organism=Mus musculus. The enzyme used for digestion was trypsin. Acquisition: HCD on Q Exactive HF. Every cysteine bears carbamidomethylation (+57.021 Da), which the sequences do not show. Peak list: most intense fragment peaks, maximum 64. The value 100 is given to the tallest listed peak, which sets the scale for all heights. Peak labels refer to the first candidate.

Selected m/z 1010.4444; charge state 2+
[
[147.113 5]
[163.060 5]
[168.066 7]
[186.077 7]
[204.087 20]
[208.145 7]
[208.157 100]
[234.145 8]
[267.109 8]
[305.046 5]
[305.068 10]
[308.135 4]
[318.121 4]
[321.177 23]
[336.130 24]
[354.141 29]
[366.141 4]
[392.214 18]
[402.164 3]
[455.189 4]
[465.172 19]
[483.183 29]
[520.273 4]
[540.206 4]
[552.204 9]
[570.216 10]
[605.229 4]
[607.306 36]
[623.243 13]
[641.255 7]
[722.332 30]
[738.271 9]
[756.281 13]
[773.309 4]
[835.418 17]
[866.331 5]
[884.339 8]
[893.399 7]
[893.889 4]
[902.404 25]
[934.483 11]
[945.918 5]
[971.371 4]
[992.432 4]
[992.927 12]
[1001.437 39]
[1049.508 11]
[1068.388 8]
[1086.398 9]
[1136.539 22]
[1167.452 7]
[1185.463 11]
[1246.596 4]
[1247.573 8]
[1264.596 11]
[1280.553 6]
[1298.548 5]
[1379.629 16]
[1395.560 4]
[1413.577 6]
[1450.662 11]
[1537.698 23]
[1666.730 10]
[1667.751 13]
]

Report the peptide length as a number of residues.
It contains 19 residues.

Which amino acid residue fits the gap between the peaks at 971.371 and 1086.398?
gap=115.027; residue=aspartate (D); residue mass=115.027

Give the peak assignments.
precursor-H2O²⁺ 1001.437; y6 607.306; y7 722.332; b4 483.183; b3 354.141; y17²⁺ 902.404; b3-H2O 336.130; y15 1537.698; y3 321.177; y11 1136.539; b4-H2O 465.172; y4 392.214; y8 835.418; y13 1379.629; b7 756.281; b6-H2O 623.243; y9 934.483; b11 1185.463; y10 1049.508; y12 1264.596; y14 1450.662; y16 1666.730; b5 570.216; b5-H2O 552.204; b7-H2O 738.271; b10 1086.398; y12-NH3 1247.573; y2 234.145; HE internal 267.109; b8 884.339; b10-H2O 1068.388; y17-H2O²⁺ 893.399; b11-H2O 1167.452; b6 641.255; b13 1413.577; b12 1298.548; b8-H2O 866.331; y1 147.113; y18²⁺ 945.918; b13-H2O 1395.560; y5 520.273; a4 455.189; y12-H2O 1246.596; b9 971.371; SADQ internal 402.164

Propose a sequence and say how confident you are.
ESHESADQSDVIDSQASSK
How sure: 99%

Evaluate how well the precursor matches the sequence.
Theoretical m/z 1010.4405; mass error +3.8 ppm.

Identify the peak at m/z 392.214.
That peak, m/z 392.214, is y4: the last 4 residues (ASSK), charge 1+.